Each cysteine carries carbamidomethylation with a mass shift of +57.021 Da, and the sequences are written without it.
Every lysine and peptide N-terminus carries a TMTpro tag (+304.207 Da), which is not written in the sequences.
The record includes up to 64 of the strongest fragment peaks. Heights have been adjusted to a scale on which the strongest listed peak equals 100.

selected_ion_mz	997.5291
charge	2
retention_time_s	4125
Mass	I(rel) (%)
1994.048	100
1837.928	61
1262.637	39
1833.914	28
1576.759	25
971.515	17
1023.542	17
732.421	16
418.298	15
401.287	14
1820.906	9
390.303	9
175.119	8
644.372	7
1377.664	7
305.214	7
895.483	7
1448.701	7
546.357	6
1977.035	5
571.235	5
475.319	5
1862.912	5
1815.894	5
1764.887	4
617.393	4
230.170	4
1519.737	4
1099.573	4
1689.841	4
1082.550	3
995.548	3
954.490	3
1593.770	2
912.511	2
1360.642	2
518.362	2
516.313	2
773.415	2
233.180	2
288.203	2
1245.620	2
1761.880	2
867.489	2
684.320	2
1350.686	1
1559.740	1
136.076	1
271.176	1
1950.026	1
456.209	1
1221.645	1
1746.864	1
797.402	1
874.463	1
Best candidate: IGAADYQPTEQDILR
Certainty: 0.99
Formula: C81[13C]7H141N21[15N]2O29; Monoisotopic mass: 1993.0441 Da; Mass error: -0.2 ppm; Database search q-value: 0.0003; From protein: Guanine nucleotide-binding protein G(o) subunit alpha (Gnao1, P59215); Organism: Rattus norvegicus; Neutral mass: 1993.044 Da
Peak labels: y(1) = 175.119, y(2) = 288.203, y(3) = 401.287, y(4) = 516.313, y(5) = 644.372, y(6) = 773.415, y(7) = 874.463, y(8) = 971.515, y(9) = 1099.573, y(10) = 1262.637, y(11) = 1377.664, y(12) = 1448.701, y(13) = 1519.737, y(14) = 1576.759, b(1) = 418.298, b(2) = 475.319, b(3) = 546.357, b(4) = 617.393, b(5) = 732.421, b(6) = 895.483, b(7) = 1023.542, b(9) = 1221.645, b(10) = 1350.686, b(12) = 1593.770, y(2)-NH3 = 271.176, y(8)-NH3 = 954.490, y(9)-NH3 = 1082.550, y(10)-NH3 = 1245.620, y(11)-NH3 = 1360.642, y(14)-NH3 = 1559.740, b(13)-NH3 = 1689.841, a(1) = 390.303, a(3) = 518.362, a(6) = 867.489, a(7) = 995.548, precursor = 1994.048, int(QPTE) = 456.209, int(PTEQD) = 571.235, int(PTEQDI) = 684.320, imm. Y = 136.076, intact tag = 305.214

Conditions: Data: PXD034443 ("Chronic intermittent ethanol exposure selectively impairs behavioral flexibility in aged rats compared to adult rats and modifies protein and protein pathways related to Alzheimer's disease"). The biological material was derived from Rattus norvegicus. The sample: material: hippocampus; time: young adult (8 weeks old at start); tmt mix: ethanol gavage and water gavage rats; fraction: 18. Digested with trypsin. Spectra were acquired on Q Exactive HF.